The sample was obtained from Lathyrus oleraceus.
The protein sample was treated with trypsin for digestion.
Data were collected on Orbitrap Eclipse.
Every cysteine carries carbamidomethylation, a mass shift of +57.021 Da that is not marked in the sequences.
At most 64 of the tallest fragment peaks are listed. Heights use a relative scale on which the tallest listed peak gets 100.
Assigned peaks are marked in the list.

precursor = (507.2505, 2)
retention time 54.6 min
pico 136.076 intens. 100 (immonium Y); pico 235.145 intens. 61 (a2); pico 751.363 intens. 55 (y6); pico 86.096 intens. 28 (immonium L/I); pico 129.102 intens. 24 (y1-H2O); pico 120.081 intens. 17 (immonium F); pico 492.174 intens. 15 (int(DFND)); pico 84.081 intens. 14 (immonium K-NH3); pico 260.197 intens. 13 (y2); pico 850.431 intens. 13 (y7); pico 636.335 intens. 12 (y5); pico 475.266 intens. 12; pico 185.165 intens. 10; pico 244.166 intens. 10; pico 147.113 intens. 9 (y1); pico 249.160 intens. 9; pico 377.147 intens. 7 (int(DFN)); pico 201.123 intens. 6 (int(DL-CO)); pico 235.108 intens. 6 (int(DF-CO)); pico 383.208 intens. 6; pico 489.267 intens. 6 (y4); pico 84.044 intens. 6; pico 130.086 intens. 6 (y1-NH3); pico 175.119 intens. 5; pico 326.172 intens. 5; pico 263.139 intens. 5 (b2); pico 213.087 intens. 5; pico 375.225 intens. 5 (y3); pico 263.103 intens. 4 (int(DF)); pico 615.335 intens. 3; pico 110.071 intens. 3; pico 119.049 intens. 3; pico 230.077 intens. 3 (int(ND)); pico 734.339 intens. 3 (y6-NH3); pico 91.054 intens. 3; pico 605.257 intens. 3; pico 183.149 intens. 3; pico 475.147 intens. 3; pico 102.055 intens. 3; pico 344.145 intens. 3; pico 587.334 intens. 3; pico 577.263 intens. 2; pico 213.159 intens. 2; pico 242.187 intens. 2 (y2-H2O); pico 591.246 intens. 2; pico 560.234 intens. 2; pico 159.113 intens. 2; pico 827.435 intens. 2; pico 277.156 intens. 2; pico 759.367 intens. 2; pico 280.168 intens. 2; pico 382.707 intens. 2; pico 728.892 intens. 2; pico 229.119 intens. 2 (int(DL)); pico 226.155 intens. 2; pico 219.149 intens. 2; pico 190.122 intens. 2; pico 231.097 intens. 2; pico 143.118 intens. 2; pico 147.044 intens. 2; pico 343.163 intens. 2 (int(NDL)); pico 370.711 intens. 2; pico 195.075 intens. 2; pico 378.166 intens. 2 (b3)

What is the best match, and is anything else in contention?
{"YVDFNDLK": 0.99}

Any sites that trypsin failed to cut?
None.

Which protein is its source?
Embryo defective 1703 (KIW84_045466, A0A9D4XNW4, Pisum sativum), residues 551 to 558.